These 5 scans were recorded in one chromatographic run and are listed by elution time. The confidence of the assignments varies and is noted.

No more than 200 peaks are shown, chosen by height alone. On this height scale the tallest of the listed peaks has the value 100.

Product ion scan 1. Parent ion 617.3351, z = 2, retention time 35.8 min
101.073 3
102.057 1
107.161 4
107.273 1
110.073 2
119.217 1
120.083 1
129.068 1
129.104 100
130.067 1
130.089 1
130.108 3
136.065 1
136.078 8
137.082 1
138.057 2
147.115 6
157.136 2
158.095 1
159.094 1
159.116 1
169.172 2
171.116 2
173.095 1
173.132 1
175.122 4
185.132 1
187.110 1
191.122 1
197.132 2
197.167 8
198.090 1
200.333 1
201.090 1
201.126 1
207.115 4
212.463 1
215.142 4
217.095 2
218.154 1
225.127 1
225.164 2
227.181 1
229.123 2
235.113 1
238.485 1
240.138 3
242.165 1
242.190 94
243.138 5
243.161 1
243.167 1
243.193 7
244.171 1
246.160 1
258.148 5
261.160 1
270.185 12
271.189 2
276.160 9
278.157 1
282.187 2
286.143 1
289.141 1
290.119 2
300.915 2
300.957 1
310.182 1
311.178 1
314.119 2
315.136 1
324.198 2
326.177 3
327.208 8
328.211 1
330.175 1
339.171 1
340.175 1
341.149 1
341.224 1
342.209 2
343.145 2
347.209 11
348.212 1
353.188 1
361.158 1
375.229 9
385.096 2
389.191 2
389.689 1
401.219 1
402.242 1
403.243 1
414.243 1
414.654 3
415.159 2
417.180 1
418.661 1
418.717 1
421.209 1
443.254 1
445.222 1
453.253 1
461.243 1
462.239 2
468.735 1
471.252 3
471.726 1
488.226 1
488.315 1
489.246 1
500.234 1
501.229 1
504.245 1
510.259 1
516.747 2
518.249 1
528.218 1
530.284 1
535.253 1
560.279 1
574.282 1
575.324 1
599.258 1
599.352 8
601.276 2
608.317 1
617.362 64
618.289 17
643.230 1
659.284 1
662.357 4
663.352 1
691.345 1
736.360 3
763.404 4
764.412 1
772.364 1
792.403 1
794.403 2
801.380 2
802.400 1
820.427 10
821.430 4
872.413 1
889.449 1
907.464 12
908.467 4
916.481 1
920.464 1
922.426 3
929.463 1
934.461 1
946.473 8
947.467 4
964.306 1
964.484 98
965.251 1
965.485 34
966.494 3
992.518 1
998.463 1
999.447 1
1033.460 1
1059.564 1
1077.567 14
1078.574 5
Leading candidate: [Carbamidomethyl]-VIGSGTSLDTAR
Posterior probability: 0.80
Measured neutral mass: 1232.656 Da
Assignments:
129.104	a1
964.484	y10
242.190	a2
965.485	y10+i
1077.567	y11
270.185	b2
907.464	y9
347.209	y3
820.427	y8
327.208	b3
946.473	y10-18
1078.574	y11+i
258.148	int(IGS)
175.122	y1
908.467	y9+i
662.357	y6
763.404	y7
821.430	y8+i
130.108	a1+i
966.494	y10+2i
240.138	int(IGS-18)
229.123	int(LD)
462.239	y4
171.116	int(IG)
271.189	b2+i
246.160	y2
201.126	int(SL)
575.324	y5
348.212	y3+i
453.253	b5-18
764.412	y7+i
414.243	b4
530.284	y11-18^2
889.449	y9-18
328.211	b3+i
173.132	int(SL-28)
158.095	y1-17
173.095	int(TA)

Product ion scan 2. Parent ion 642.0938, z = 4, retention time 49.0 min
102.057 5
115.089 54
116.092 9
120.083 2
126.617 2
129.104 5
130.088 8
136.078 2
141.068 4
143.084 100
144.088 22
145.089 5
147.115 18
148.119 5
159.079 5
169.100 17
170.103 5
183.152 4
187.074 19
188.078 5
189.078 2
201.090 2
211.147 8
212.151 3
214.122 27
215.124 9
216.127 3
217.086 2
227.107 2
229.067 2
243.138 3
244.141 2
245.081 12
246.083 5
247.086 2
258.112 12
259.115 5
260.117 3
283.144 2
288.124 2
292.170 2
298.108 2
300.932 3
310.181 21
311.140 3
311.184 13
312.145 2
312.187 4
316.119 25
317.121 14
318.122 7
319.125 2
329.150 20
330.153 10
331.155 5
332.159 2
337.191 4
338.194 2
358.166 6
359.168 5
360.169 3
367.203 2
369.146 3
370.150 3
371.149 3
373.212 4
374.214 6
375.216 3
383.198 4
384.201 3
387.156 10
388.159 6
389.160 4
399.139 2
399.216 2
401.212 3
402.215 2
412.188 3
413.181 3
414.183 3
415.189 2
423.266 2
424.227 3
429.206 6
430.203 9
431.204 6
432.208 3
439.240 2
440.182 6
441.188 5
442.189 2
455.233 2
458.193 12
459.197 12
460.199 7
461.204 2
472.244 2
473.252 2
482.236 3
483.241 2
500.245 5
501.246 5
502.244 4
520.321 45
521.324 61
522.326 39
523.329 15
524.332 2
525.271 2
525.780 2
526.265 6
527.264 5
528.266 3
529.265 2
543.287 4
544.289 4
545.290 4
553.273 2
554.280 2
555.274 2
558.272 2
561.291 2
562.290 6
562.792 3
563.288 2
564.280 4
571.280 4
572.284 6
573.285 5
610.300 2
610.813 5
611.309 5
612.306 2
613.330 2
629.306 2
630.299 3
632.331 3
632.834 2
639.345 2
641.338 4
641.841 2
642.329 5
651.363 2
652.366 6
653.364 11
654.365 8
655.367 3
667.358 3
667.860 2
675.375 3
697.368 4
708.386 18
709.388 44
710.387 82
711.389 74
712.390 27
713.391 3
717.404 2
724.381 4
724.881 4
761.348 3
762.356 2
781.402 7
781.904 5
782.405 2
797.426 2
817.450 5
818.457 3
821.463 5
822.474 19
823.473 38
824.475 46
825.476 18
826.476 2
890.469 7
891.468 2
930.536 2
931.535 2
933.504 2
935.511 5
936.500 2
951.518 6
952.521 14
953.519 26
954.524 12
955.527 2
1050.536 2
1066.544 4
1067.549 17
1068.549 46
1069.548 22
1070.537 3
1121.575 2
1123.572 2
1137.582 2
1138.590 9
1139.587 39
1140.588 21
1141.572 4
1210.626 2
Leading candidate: IREDVPHFEPLNNLSQTQLADK at M+1
Posterior probability: 0.75
Measured neutral mass: 2564.346 Da (M+1 peak)
Assignments:
710.387	b6
711.389	b6+i
712.390	b6+2i
147.115	y1
130.088	y1-17
890.469	y8
781.402	b13^2
562.290	b9^2
611.309	b10^2+i
781.904	b13^2+i
610.813	b10^2
129.104	y1-18
148.119	y1+i
102.057	immonium E
724.381	b12^2
724.881	b12^2+i
713.391	b6+3i
562.792	b9^2+i
424.227	b7^2
667.358	b11^2
675.375	y6
1123.572	b9
782.405	b13^2+2i
120.083	immonium F
891.468	y8+i
641.841	parent^4
563.288	b9^2+2i
667.860	b11^2+i

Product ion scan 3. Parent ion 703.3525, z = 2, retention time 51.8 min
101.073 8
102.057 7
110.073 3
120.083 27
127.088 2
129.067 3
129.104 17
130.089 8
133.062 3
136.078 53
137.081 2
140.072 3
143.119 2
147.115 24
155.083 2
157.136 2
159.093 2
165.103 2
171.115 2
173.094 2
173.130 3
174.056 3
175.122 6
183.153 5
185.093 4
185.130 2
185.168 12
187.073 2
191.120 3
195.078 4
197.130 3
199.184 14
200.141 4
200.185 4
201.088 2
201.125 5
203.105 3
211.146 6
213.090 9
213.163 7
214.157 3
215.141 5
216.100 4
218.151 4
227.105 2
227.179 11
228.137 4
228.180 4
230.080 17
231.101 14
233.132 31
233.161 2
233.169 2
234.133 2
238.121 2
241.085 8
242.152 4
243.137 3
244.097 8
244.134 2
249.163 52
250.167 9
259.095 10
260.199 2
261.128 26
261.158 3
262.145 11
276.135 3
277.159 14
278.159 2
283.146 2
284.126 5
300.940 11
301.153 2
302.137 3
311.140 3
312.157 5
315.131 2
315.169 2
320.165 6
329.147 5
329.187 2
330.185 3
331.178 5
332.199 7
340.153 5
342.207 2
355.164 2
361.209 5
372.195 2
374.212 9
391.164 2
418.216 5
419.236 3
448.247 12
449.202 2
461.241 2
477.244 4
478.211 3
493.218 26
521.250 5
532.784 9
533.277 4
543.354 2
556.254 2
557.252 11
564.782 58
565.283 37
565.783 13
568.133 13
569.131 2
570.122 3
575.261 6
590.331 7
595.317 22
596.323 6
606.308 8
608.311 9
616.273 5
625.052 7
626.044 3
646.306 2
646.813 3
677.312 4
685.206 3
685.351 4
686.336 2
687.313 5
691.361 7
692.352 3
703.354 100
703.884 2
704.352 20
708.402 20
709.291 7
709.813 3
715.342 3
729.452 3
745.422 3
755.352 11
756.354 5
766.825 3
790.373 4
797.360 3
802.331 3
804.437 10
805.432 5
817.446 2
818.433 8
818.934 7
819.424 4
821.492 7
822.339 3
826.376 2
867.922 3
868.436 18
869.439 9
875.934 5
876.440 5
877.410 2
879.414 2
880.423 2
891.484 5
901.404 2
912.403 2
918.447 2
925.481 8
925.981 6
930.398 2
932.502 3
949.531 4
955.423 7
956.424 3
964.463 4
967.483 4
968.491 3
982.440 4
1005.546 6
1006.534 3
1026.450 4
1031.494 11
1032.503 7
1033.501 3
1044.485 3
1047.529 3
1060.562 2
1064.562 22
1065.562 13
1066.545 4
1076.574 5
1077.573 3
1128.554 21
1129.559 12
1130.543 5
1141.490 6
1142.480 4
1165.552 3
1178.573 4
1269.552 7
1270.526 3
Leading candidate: IYPYLM[Oxidation]FENAK at M+1
Posterior probability: 0.90
Share of listed intensity explained: 37%
Cleavages seen: 10 of 10
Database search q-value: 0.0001
Measured neutral mass: 1404.690 Da (M+1 peak)
Order not fixed by the main ion series: none
Assignments:
564.782	y9^2
136.078	immonium Y
249.163	a2
565.283	y9^2+i
120.083	immonium F
147.115	y1
1064.562	y9-64
1128.554	y9
868.436	y7
129.104	y1-18
277.159	b2
565.783	y9^2+2i
1065.562	y9-64+i
1129.559	y9+i
755.352	y6
1031.494	y8
804.437	y7-64
532.784	y9-64^2
608.311	y5
374.212	b3
869.439	y7+i
250.167	a2+i
130.089	y1-17
332.199	y3
102.057	immonium E
1032.503	y8+i
521.250	int(PYLM[Oxidation])
756.354	y6+i
201.125	y2-17
218.151	y2
200.141	y2-18
646.813	y10^2+i
1033.501	y8+2i
797.360	int(PYLM[Oxidation]FE)
278.159	b2+i
315.169	y3-17
461.241	y4
391.164	int(FEN)
137.081	immonium Y+i
646.306	y10^2

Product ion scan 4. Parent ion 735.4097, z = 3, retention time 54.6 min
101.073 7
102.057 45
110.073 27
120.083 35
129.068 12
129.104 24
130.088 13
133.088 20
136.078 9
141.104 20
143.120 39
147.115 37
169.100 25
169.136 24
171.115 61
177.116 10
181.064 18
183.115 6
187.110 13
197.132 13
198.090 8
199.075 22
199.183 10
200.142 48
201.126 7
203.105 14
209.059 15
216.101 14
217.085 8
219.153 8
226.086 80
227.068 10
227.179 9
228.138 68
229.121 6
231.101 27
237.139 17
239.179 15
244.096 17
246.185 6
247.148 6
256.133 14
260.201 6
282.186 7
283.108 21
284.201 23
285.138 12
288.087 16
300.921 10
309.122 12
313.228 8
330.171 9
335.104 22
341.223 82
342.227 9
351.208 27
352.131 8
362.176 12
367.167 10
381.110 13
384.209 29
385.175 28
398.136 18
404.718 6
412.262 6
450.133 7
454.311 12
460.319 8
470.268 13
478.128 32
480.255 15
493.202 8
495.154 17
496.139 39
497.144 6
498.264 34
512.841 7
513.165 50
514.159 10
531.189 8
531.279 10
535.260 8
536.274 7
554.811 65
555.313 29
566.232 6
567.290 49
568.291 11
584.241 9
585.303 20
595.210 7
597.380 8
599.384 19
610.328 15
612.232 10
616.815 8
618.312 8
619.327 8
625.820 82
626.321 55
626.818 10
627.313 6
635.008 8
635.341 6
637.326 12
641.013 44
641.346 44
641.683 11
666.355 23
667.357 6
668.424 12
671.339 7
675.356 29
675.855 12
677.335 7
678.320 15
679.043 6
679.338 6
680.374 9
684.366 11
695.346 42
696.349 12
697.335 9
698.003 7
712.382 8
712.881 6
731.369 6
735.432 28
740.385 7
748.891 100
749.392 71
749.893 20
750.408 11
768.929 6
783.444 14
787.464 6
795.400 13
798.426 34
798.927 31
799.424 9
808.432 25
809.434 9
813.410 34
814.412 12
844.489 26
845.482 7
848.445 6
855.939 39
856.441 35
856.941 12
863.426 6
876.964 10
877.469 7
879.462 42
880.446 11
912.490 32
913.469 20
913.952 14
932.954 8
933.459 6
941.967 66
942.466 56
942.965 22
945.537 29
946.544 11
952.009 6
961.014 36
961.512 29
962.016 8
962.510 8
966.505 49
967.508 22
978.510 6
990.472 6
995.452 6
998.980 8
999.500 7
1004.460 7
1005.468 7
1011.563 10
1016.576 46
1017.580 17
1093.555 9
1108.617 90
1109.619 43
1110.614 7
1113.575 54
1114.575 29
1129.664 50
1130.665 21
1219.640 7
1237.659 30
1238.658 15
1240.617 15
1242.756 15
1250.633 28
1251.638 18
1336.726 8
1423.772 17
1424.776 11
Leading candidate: GLLPASELSVEPVEDAHTLVK
Posterior probability: 0.90
Share of listed intensity explained: 23%
Cleavages seen: 16 of 20
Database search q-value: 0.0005
Measured neutral mass: 2203.207 Da
Order not fixed by the main ion series: G1-L2, P4-A5, S6-E7, T18-L19
Assignments:
1108.617	y10
554.811	y10^2
171.115	b2
102.057	immonium E
641.013	y18^3
641.346	y18^3+i
1109.619	y10+i
143.120	a2
147.115	y1
961.014	y18^2
912.490	y8
1237.659	y11
555.313	y10^2+i
961.512	y18^2+i
110.073	immonium H
129.104	y1-18
284.201	b3
1423.772	y13
610.328	y11-18^2
1238.658	y11+i
783.444	y7
130.088	y1-17
668.424	y6
1424.776	y13+i
641.683	y18^3+2i
876.964	y16^2
1011.563	y9
712.382	y13^2
460.319	y4
597.380	y5
1336.726	y12
962.016	y18^2+2i
962.510	y18^2+3i
1219.640	y11-18
1110.614	y10+2i
877.469	y16^2+i
712.881	y13^2+i
768.929	y14^2
246.185	y2
952.009	y18-18^2

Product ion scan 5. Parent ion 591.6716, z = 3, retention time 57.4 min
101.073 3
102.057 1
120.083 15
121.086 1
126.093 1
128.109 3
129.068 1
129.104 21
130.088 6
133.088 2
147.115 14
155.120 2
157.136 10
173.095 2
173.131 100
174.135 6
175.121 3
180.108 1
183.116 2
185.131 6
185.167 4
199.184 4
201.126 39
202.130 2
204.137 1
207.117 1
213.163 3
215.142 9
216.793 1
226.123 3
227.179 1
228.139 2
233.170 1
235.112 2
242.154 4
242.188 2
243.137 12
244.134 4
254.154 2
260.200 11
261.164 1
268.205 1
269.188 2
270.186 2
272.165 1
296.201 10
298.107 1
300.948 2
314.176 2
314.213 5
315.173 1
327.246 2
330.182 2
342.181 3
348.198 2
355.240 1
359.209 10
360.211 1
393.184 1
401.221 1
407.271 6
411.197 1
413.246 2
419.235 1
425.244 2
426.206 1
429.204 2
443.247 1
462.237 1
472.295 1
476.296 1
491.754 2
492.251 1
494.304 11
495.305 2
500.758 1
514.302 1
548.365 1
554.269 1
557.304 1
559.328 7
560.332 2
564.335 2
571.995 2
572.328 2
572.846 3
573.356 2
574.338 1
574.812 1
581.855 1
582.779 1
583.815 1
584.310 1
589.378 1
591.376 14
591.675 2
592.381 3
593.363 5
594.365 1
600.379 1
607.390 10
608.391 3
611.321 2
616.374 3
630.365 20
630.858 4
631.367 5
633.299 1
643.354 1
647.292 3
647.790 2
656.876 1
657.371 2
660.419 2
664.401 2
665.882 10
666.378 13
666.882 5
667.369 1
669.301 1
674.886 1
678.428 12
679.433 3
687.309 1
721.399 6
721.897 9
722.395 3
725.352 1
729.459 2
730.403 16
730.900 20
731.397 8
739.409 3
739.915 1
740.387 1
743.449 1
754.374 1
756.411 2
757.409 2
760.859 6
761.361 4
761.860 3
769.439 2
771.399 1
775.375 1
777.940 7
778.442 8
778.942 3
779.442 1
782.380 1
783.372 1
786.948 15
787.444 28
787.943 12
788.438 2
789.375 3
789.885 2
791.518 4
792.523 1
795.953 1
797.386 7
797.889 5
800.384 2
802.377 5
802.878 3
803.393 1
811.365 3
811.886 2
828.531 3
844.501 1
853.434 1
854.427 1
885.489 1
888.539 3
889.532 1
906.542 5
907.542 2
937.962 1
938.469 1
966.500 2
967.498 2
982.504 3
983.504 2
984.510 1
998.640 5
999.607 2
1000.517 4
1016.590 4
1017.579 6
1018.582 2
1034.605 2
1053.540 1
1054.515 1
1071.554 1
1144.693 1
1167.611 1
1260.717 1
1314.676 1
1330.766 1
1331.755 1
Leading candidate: SLLEAD[Dehydrated]KQDLALSFLK
Posterior probability: 0.90
Share of listed intensity explained: 71%
Cleavages seen: 14 of 15
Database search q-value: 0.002
Measured neutral mass: 1771.993 Da
Order not fixed by the main ion series: S1-L2
Assignments:
173.131	a2
201.126	b2
787.444	y14^2+i
129.104	y1-18
630.365	y11^2
730.900	y13^2+i
730.403	y13^2
120.083	immonium F
786.948	y14^2
147.115	y1
666.378	y12^2+i
243.137	int(LE)
678.428	y6
787.943	y14^2+2i
260.200	y2
494.304	y4
607.390	y5
665.882	y12^2
296.201	b3-18
157.136	int(LA-28)
215.142	int(LE-28)
721.897	y13-17^2
731.397	y13^2+2i
778.442	y14-18^2+i
777.940	y14-18^2
130.088	y1-17
1017.579	y9-17
721.399	b7-18
407.271	y3
174.135	a2+i
185.131	int(LA)
314.213	b3
666.882	y12^2+2i
906.542	y8
791.518	y7
1016.590	y9-18
199.184	int(LL-28)
572.846	y10-18^2
722.395	y13-17^2+i
679.433	y6+i
982.504	b9
226.123	int(D[Dehydrated]K)
888.539	y8-18
608.391	y5+i
778.942	y14-18^2+2i
739.409	b7
101.073	immonium Q
413.246	int(DLAL)
202.130	b2+i
907.542	y8+i
1018.582	y9-17+i
495.305	y4+i
1034.605	y9
425.244	b4-18
657.371	y12-17^2
242.188	y2-18
348.198	int(LSF)
314.176	int(LEA)
491.754	b9^2
254.154	int(ALS-18)
660.419	y6-18
183.116	b2-18
235.112	int(SF)
757.409	b14^2
983.504	b9+i
591.675	parent^3
788.438	y14^2+3i
204.137	y3^2
227.179	int(LL)
589.378	y5-18
581.855	y10^2
792.523	y7+i
233.170	int(FL-28)
426.206	int(EAD[Dehydrated]K)
656.876	y12-18^2
102.057	immonium E
121.086	immonium F+i
298.107	int(EAD[Dehydrated])
207.117	int(SF-28)
1144.693	y10-18
1330.766	y12
984.510	b9+2i
272.165	int(ALS)
574.812	b11-18^2
261.164	int(FL)
419.235	int(ALSF)
779.442	y14-18^2+3i
476.296	y4-18
583.815	b11^2

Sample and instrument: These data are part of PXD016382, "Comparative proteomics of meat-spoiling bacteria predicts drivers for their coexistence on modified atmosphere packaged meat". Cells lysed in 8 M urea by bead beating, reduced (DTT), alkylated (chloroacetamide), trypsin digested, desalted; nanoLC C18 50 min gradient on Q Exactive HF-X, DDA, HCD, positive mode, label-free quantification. Sample conditions: material: bacterial cells; medium: meat simulation medium; time: exponential growth phase. Cleaved with trypsin. Instrument = Q Exactive HF-X; fragmentation = HCD.